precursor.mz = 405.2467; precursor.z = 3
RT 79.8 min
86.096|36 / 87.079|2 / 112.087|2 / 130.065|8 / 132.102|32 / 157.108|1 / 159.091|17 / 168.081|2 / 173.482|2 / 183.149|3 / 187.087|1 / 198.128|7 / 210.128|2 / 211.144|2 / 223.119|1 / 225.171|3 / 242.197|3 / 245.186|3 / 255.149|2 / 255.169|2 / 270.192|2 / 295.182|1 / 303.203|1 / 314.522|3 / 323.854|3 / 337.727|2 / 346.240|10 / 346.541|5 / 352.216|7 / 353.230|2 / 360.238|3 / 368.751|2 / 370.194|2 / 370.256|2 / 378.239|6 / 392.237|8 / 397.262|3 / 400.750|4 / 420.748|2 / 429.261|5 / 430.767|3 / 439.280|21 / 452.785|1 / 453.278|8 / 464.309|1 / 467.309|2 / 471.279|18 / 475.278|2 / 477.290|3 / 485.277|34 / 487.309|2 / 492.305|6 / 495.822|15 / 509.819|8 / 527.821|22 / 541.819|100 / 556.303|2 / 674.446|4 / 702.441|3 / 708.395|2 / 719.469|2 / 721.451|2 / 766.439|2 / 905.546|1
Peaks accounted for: 132.102 [y1 +L]; 245.186 [y2 +L]; 270.192 [b2 +RL]; 392.237 [b6^2]; 485.277 [b7^2 +W]; 541.819 [b8^2 +L]; 353.230 [b3-CH4SO]; 556.303 [b4-NH3]; 719.469 [b6-CH4SO]; 766.439 [b6-NH3]; 905.546 [b7-CH4SO]; 242.197 [a2]; 183.149 [PL-CO internal]; 211.144 [PL internal]; 86.096 [imm L/I]; 112.087 [imm R-NH3]; 159.091 [imm W]
Putative peptide: RLM(ox)RPLWLL
Assignment confidence: 99%
Molecular formula: C57H96N16O11S | Calculated monoisotopic mass: 1212.7165 Da | Mass error: +1.4 ppm | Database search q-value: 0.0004 | From protein: Sodium/hydrogen exchanger 6 (SLC9A6, Q92581) | Residues: 23-31 | Species: Homo sapiens | Neutral mass: 1212.718 Da

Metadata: Derived from Homo sapiens. Sample details: run type: fraction series; strain: SK-N-MC expressing HLA-A*02:01; material: cells; health: Ewing sarcoma; treatment: interferon gamma; dose: 100 IU/mL; time: 24 h; extract: HLA class I peptides (bb7.2 immunoprecipitation); fraction: 7. Protease: none. Instrument: Orbitrap Fusion; fragmentation: HCD.